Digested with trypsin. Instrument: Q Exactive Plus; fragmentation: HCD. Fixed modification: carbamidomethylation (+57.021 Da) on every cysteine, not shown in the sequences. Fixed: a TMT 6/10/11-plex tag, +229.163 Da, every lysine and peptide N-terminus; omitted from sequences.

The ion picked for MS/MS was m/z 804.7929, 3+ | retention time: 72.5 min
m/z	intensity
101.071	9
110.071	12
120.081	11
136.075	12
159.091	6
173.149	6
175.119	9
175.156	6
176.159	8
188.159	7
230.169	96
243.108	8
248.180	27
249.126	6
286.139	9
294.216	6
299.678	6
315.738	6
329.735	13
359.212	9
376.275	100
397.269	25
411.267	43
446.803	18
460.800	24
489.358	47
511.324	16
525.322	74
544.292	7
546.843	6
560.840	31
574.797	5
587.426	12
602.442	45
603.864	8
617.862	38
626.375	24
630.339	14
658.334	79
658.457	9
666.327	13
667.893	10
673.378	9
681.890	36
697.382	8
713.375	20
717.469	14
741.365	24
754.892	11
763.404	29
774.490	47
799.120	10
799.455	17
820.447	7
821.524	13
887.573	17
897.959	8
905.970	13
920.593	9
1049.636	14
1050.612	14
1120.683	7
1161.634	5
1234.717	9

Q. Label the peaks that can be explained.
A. 101.071 immonium Q, 136.075 immonium Y, 230.169 whole tag, 243.108 int NQ, 286.139 int LGD, 294.216 b1 2+, 329.735 b2 2+, 376.275 y1, 411.267 b3 2+, 460.800 b4 2+, 489.358 y2, 525.322 b5 2+, 560.840 b6 2+, 587.426 b1, 602.442 y3, 617.862 b7 2+, 658.457 b2, 673.378 b8-NH3 2+, 681.890 b8 2+, 717.469 y4, 754.892 b9-NH3 2+, 763.404 b9 2+, 774.490 y5, 799.120 precursor-NH3 3+, 799.455 precursor-NH3 3+ 13C, 821.524 b3, 887.573 y6, 905.970 b12 2+, 920.593 b4, 1049.636 b5, 1050.612 y7, 1120.683 b6, 1161.634 y8-NH3, 1234.717 b7

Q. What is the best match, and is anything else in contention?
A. KAYVEANQM(diox)LGDLIK - high